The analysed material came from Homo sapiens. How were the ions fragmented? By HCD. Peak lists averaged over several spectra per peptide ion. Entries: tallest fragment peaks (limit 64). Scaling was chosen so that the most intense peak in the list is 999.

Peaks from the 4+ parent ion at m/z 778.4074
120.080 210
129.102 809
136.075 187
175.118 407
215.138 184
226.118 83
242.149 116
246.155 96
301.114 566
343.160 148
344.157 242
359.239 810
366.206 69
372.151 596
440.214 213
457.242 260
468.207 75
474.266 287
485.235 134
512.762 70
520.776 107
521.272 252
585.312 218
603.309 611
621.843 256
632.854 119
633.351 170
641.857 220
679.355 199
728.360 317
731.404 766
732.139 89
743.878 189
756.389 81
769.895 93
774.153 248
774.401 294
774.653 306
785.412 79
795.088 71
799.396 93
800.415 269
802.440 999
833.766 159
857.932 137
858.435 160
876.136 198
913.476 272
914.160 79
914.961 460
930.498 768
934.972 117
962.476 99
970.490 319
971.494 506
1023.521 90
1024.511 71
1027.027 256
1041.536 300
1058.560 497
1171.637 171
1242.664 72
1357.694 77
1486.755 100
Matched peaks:
y1 +R: 175.118
y2 +A: 246.155
y3 +L: 359.239
y4 +D: 474.266
y5 +E: 603.309
y6 +K: 731.404
y6 2+: 366.206
y7 +A: 802.440
y8 +Q: 930.498
y9 +Q: 1058.560
y10 +L: 1171.637
y11 +A: 1242.664
y11 2+: 621.843
y12 +D: 1357.694
y12 2+: 679.355
y13 +E: 1486.755
y13 2+: 743.878
y14 2+ +L: 800.415
y15 2+ +D: 857.932
y16 2+ +N: 914.961
y17 2+ +L: 971.494
y21 3+: 795.088
y23 3+ +KD: 876.136
b3 +GEN: 301.114
b4 +A: 372.151
b5 +L: 485.235
b7 +KD: 728.360
b8 +A: 799.396
b10 +KN: 1041.536
b10 2+: 521.272
b11 2+ +K: 585.312
b12 2+ +L: 641.857
b14 2+ +ND: 756.389
b17 2+ +LED: 934.972
b18 2+ +A: 970.490
b19 2+ +L: 1027.027
y4-NH3: 457.242
y7-NH3: 785.412
y8-NH3: 913.476
y9-H2O 2+: 520.776
b5-NH3: 468.207
b10-H2O: 1023.521
b10-NH3: 1024.511
b10-NH3 2+: 512.762
b12-H2O 2+: 632.854
b12-NH3 2+: 633.351
a4: 344.157
p-NH3 4+: 774.153
internal-LQ: 242.149
internal-LND: 343.160
p-NH3 4+ M+1: 774.401
p-NH3 4+ M+2: 774.653
y15 2+ M+1: 858.435
Peptide: GENALKDAKNKLNDLEDALQQAKEDLAR
Certainty: firm, 99%
PTMs: none
Elemental formula: C130H220N40O48
Monoisotopic mass: 3109.6004 Da
Explained intensity: 87%
Protein match: Keratin, type II cytoskeletal 1 (KRT1, P04264)
Position in protein: 433-460